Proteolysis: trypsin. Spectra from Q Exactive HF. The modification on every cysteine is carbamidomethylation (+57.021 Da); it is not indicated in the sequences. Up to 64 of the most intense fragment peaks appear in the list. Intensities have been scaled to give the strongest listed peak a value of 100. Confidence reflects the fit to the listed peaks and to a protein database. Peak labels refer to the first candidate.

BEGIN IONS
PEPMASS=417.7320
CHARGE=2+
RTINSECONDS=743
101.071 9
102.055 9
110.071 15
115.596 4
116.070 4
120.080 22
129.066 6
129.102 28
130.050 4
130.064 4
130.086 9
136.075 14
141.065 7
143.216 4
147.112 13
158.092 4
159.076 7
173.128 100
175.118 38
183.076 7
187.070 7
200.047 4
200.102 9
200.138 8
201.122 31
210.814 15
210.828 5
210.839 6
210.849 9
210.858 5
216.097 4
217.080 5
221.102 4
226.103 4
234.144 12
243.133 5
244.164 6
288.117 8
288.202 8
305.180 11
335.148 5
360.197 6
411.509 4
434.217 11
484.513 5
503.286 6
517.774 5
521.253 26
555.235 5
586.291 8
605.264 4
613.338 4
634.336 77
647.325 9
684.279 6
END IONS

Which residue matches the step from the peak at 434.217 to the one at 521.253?
Gap: 87.036 | Match: serine (S) | Residue mass: 87.032

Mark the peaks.
mz,ion
147.112,y1 +K
234.144,y2 +S
305.180,y3 +A
434.217,y4 +E
521.253,y5 +S
634.336,y6 +I
201.122,b2 +TV
129.102,y1-H2O
130.086,y1-NH3
173.128,a2
141.065,int AS-H2O
159.076,int AS
217.080,int SE
288.117,int SEA
102.055,imm. E

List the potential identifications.
TVISEASK (prob. 99%)